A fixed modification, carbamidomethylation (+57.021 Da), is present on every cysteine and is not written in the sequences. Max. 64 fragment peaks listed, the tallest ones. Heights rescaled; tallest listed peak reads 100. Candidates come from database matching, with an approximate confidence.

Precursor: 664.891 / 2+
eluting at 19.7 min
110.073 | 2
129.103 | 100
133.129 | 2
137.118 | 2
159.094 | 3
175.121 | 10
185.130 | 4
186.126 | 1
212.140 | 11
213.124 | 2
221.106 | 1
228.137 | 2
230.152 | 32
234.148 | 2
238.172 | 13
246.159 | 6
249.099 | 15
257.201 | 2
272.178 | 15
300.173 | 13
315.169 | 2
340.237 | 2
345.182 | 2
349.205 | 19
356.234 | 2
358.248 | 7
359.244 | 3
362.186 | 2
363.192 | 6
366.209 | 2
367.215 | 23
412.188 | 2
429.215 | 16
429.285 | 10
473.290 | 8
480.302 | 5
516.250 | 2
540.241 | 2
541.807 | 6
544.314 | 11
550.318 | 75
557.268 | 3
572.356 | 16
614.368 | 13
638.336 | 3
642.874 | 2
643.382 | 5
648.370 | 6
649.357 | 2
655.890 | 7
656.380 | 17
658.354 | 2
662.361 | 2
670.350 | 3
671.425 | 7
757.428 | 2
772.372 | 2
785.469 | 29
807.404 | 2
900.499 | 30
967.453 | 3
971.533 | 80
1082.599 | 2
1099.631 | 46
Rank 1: TKKADNVVNIAR
Assignment confidence: 0.99
Lower-ranked matches: -
Modified residues: none
Elemental formula: C56H101N19O18
Explained intensity: 63%
Bond coverage: 11 of 11
Source protein: Nuclear pore complex protein Nup205 (NUP205, Q92621)
Taxon: Homo sapiens
Residues the ladder does not order: none
Annotated peaks: 175.12 y1, 185.13 int IA, 212.14 b2-H2O, 213.12 b2-NH3, 228.14 int NI, 230.15 b2, 246.16 y2, 257.20 int KK, 315.17 int KAD, 340.24 b3-H2O, 358.25 b3, 359.24 y3, 429.22 int KADN, 429.29 b4, 473.29 y4, 541.81 y10-NH3²⁺, 544.31 b5, 550.32 y10²⁺, 572.36 y5, 614.37 y11²⁺, 655.89 precursor-H2O²⁺, 656.38 precursor-NH3²⁺, 658.35 b6, 671.43 y6, 757.43 b7, 785.47 y7, 900.50 y8, 971.53 y9, 1082.60 y10-NH3, 1099.63 y10

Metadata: The material is from Homo sapiens. Sample conditions: extract: whole proteome; method: triplex SILAC (light/medium/heavy), basic reversed-phase fractionation, Q Exactive; silac mix: light DMSO, medium lenalidomide 1 uM, heavy lenalidomide 10 uM; fraction: 19. Protein digestion was performed with trypsin. The data were collected using HCD fragmentation.